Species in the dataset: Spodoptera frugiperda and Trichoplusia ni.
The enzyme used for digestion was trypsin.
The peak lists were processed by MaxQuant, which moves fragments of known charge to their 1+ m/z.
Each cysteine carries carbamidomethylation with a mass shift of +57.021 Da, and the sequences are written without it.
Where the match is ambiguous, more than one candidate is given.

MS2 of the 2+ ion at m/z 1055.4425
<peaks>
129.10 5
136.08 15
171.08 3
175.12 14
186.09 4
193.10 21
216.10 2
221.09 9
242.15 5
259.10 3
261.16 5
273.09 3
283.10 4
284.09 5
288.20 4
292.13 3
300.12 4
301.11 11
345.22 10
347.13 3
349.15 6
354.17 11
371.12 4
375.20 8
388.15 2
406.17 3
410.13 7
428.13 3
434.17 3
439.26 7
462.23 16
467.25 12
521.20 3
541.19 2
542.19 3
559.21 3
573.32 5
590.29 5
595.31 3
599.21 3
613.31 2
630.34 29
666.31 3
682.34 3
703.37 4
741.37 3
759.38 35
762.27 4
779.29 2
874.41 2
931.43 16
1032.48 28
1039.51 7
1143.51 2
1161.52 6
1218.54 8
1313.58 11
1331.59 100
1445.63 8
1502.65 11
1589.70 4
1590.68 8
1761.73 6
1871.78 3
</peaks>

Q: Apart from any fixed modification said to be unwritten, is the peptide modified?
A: Yes - oxidation on P9.

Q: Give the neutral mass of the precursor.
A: It is 2108.870 Da, since (m/z − 1.00728) × 2 gives that value.

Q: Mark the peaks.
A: 136.08 immonium Y | 171.08 P(+15.99)G internal | 175.12 y1 | 186.09 QG internal | 193.10 a2 | 221.09 b2 | 259.10 SGN internal | 288.20 y2 | 292.13 YQ internal | 300.12 P(+15.99)GE internal | 301.11 QGD internal | 345.22 y3 | 349.15 b3 | 388.15 QGDS internal | 406.17 b4 | 521.20 b5 | 573.32 y5 | 613.31 y6-NH3 | 630.34 y6 | 741.37 y7-H2O | 759.38 y7 | 762.27 b8-NH3 | 779.29 b8 | 874.41 y8 | 931.43 y9 | 1032.48 y10 | 1143.51 y11-H2O | 1161.52 y11 | 1218.54 y12 | 1313.58 y13-H2O | 1331.59 y13 | 1445.63 y14 | 1502.65 y15 | 1589.70 y16 | 1761.73 y18 | 1871.78 y19-H2O

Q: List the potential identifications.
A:
1) GYQGDSGNP(+15.99)GETGDEGPMGIR, almost certain, 99%